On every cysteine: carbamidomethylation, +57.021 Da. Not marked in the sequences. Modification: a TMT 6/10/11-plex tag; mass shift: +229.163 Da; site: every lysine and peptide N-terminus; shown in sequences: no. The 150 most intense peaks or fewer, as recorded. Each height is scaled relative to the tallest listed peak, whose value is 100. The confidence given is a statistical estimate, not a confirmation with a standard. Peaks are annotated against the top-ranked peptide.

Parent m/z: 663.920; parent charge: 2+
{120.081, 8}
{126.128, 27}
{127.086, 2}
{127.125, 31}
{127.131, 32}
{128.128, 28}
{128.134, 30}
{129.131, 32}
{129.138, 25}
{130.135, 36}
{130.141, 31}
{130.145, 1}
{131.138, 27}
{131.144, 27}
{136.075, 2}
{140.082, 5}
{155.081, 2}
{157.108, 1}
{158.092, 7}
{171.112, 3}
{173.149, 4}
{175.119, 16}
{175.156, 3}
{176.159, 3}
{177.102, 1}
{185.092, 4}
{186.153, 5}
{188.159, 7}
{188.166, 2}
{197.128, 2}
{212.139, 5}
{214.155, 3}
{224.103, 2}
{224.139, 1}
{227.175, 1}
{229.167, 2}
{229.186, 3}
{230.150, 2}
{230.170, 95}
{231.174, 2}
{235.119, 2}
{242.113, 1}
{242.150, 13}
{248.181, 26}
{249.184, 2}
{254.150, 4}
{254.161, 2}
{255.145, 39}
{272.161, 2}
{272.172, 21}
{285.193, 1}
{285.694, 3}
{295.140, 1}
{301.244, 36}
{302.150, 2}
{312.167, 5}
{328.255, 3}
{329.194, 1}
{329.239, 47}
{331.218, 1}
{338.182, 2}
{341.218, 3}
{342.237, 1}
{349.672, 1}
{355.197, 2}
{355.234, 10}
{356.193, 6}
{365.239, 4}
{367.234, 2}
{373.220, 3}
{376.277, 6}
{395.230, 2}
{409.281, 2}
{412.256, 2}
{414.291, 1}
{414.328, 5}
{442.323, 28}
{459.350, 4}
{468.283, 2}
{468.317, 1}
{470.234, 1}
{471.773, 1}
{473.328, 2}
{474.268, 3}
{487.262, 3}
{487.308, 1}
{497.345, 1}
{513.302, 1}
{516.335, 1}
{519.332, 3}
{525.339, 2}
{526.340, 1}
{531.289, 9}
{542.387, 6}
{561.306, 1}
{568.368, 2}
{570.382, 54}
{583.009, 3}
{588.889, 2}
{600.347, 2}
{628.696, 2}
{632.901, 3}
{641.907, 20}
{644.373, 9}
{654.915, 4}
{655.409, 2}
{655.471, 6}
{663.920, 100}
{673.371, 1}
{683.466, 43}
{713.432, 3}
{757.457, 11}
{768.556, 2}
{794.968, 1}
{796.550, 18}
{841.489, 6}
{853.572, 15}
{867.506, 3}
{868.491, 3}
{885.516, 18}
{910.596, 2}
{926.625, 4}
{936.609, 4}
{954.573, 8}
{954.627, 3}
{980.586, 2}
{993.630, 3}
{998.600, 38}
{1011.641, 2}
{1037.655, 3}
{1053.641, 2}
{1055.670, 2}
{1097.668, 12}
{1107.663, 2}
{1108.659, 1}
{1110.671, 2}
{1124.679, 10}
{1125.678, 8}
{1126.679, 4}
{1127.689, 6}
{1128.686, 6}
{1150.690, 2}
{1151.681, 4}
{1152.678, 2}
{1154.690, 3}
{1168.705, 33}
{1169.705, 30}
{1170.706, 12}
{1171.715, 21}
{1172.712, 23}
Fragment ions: 175.119: y1, 272.172: y2, 373.220: y3, 474.268: y4, 531.289: y5, 644.373: y6, 757.457: y7, 885.516: y8, 998.600: y9, 329.239: b1, 442.323: b2, 570.382: b3, 683.466: b4, 796.550: b5, 853.572: b6, 954.627: b7, 1055.670: b8, 157.108: y1-H2O, 158.092: y1-NH3, 254.161: y2-H2O, 255.145: y2-NH3, 356.193: y3-NH3, 867.506: y8-H2O, 868.491: y8-NH3, 980.586: y9-H2O, 936.609: b7-H2O, 1037.655: b8-H2O, 301.244: a1, 414.328: a2, 542.387: a3, 655.471: a4, 768.556: a5, 926.625: a7, 654.915: precursor-H2O²⁺, 663.920: precursor²⁺, 171.112: LG internal, 214.155: IQ-CO internal, 227.175: LL internal, 242.150: IQ internal, 254.150: LGT-H2O internal, 272.161: LGT internal, 355.234: IQL internal, 412.256: QLLG internal, 468.317: IQLL internal, 230.170: intact tag, 126.128: reporter ion, 127.125: reporter ion, 127.131: reporter ion, 128.128: reporter ion, 128.134: reporter ion, 129.131: reporter ion, 129.138: reporter ion, 130.135: reporter ion, 130.141: reporter ion, 130.145: reporter ion, 131.138: reporter ion, 131.144: reporter ion, 231.174: intact tag M+1
Best match: VIQLLGTTPR
How sure: 99%
Alternative assignments: n/a
Molecular formula: C57[13C]4H108N15[15N]O16; Calculated mass: 1325.8234 Da; Explained intensity: 72%; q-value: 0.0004; Precursor neutral mass: 1325.825 Da; Residues the ladder does not order: none

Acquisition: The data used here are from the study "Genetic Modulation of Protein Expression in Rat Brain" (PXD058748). Species: Rattus norvegicus. Recorded for this sample: material: whole brain. The peptides result from digestion with trypsin. MS instrument: Orbitrap Fusion | fragmentation: HCD.